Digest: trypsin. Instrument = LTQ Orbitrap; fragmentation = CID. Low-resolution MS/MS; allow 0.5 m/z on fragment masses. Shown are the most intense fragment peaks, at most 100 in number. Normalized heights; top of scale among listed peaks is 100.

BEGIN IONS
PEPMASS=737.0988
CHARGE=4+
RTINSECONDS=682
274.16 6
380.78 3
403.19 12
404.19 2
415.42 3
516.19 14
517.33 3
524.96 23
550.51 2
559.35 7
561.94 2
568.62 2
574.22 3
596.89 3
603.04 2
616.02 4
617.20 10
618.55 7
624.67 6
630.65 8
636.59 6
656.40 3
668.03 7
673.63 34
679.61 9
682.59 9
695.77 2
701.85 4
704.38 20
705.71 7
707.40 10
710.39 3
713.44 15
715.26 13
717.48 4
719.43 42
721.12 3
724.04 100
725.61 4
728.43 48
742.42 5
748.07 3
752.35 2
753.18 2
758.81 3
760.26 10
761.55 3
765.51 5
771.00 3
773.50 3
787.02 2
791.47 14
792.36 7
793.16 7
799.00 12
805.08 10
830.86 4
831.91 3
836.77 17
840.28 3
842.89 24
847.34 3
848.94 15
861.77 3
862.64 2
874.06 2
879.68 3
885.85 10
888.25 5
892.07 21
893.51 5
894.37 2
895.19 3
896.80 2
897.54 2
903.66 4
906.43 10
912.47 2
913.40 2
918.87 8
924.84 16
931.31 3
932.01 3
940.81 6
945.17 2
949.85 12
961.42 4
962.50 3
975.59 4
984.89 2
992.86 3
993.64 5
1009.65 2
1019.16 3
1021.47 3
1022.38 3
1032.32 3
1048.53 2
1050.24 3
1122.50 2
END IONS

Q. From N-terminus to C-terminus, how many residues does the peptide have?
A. Residue count: 26.

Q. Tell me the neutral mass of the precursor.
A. Mass (neutral) 2944.366 Da, computed as (m/z − 1.00728) × 4.

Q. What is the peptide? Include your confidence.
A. [+229.1629]-NETVSSNSSNNTGNSTTETSSTLEVR, near certain

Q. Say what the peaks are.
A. 274.16 = y2; 403.19 = y3; 404.19 = y3 13C; 516.19 = y4; 517.33 = y4 13C; 524.96 = b8++; 574.22 = b3; 617.20 = y5; 704.38 = y6; 760.26 = b5; 791.47 = y7; 792.36 = y7 13C; 847.34 = b6; 848.94 = y16++; 949.85 = y18++; 961.42 = b7; 962.50 = b7 13C; 1021.47 = y9; 1022.38 = y9 13C; 1048.53 = b8; 1122.50 = y10

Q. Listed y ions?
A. y2, y3, y4, y5, y6, y7, y9, y10, y16 and y18.

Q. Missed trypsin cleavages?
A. Missed sites: 0.